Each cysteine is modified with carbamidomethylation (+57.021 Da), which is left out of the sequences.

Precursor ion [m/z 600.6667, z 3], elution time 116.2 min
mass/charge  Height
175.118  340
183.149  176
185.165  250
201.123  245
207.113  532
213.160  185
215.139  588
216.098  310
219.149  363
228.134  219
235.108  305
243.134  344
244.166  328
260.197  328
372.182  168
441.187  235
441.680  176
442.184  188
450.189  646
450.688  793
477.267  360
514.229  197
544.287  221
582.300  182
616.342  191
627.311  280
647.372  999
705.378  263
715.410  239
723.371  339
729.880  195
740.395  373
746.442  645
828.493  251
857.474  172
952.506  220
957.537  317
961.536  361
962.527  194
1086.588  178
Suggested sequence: VGENNILVSQVGLSGSVK - high, 90%
Mods: none | Molecular formula: C77H134N22O27 | Calculated monoisotopic mass: 1798.9789 Da | Mass error: -0.3 ppm | Matched intensity: 29% | Bond coverage: 7 of 17 | Species: Aquifex aeolicus | Precursor neutral mass: 1798.978 Da
Marked peaks:
| m/z | ion |
|---|---|
| 477.27 | y5 |
| 514.23 | b5 |
| 627.31 | b6 |
| 647.37 | y7 |
| 723.37 | b7-NH3 |
| 740.40 | b7 |
| 746.44 | y8 |
| 857.47 | y9-NH3 |
| 961.54 | y10 |

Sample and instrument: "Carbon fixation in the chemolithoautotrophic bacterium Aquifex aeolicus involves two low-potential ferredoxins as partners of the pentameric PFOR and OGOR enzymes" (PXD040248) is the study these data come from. Organism: Aquifex aeolicus. The sample: strain: VF5; material: cells; medium: SME mineral medium with thiosulfate under H2/CO2; time: late exponential phase; extract: total protein extract (5% SDS), S-Trap digestion. Proteolysis was carried out with trypsin. Instrument used: Q Exactive. Fragmentation used: HCD.